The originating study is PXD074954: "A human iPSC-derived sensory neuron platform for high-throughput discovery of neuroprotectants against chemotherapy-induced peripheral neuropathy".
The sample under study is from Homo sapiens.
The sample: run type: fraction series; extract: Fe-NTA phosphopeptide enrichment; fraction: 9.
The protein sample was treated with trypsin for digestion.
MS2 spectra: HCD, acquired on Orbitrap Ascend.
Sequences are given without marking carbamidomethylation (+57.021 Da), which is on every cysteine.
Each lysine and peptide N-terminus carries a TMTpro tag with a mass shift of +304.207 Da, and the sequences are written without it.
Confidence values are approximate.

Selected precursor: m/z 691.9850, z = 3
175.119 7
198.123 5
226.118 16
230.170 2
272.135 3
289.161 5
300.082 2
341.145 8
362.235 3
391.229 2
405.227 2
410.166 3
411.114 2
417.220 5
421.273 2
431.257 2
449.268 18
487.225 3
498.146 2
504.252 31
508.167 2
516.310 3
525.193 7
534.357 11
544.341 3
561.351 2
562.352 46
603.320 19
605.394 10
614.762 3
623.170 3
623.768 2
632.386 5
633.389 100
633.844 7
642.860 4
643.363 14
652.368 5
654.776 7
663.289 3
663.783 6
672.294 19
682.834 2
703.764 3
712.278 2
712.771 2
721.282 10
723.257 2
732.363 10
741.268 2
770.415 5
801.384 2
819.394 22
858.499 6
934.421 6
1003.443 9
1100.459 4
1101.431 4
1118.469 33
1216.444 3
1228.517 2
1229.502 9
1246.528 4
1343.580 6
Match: GSLAPQDS(+79.97)DSEVSQNR, 99%
Modifications: phosphorylation on S8
Formula: C74[13C]7H134N23[15N]2O36P
Calculated monoisotopic mass: 2072.9336 Da
Mass error: -0.2 ppm
Share of listed intensity explained: 79%
Cleavages seen: 13 of 15
Taxon: Homo sapiens
Stretches of unproven order: P5-Q6, D7-S8
Marked peaks:
* 175.119 = y1
* 198.123 = internal-PQ-28
* 226.118 = internal-PQ
* 272.135 = y2-17
* 289.161 = y2
* 341.145 = internal-PQD
* 362.235 = b1
* 417.220 = y3
* 421.273 = a2
* 431.257 = b2-18
* 449.268 = b2
* 487.225 = y4-17
* 504.252 = y4
* 534.357 = a3
* 544.341 = b3-18
* 562.352 = b3
* 603.320 = y5
* 605.394 = a4
* 623.170 = internal-PQDS(+79.97)D
* 623.768 = y11-98^2+
* 633.389 = b4
* 672.294 = y12-98^2+
* 712.278 = y12-18^2+
* 712.771 = y12-17^2+
* 721.282 = y12^2+
* 732.363 = y6
* 801.384 = y7-18
* 819.394 = y7
* 858.499 = b6
* 934.421 = y8
* 1003.443 = y9-98
* 1118.469 = y10-98
* 1216.444 = y10
* 1246.528 = y11-98
* 1343.580 = y12-98